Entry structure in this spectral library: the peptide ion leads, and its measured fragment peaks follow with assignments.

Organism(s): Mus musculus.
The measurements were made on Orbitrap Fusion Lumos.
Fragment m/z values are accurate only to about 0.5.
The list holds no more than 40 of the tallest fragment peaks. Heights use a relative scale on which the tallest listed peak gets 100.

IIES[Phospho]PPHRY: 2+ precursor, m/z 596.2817
129.09 : 25;
130.14 : 15;
136.05 : 12 Y immonium;
147.13 : 18;
167.08 : 13;
175.15 : 31;
185.11 : 13;
195.11 : 12;
199.20 : 100 a2;
217.10 : 13;
227.13 : 37 b2;
244.18 : 11;
250.14 : 17;
272.16 : 29;
286.20 : 10;
296.12 : 11;
312.15 : 14;
335.26 : 20 y5²⁺;
338.14 : 18 y2 or b3-H2O;
356.08 : 11 b3;
357.11 : 12;
369.63 : 39 y6-H3PO4²⁺;
425.36 : 45;
466.13 : 10;
475.15 : 13 y3;
489.35 : 11;
498.20 : 11;
525.45 : 11;
547.38 : 35 precursor-H3PO4²⁺;
548.19 : 17;
572.29 : 39 y4;
579.18 : 11;
669.51 : 65 y5;
670.41 : 25 y5 iso1;
738.46 : 12 y6-H3PO4;
781.44 : 13;
849.46 : 14;
867.44 : 96 y7-H3PO4;
868.46 : 31 y7-H3PO4 iso1;
980.52 : 16 y8-H3PO4
Match confidence: confident, 99%

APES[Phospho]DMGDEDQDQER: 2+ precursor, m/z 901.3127
129.16 : 39;
141.03 : 40 a2;
147.13 : 43;
175.16 : 51 y1;
185.14 : 27;
199.11 : 43;
201.16 : 34;
204.05 : 28;
227.08 : 37;
244.15 : 100;
296.13 : 48;
298.21 : 25 b3;
304.08 : 24 y2;
411.19 : 36;
415.05 : 24;
416.27 : 25;
427.31 : 24;
432.26 : 54 y3;
466.14 : 27;
481.82 : 24;
509.06 : 27;
611.36 : 26;
641.34 : 32;
652.30 : 32;
670.89 : 30;
675.30 : 73 y5;
720.64 : 25;
767.34 : 27;
790.31 : 41 y6;
803.48 : 36;
808.26 : 38;
816.78 : 24;
828.09 : 29;
843.59 : 27;
869.03 : 37;
919.40 : 61 y7;
1034.55 : 32 y8;
1091.42 : 98 y9;
1092.56 : 29 y9 iso1;
1222.58 : 55 y10
Match confidence: confident, 99%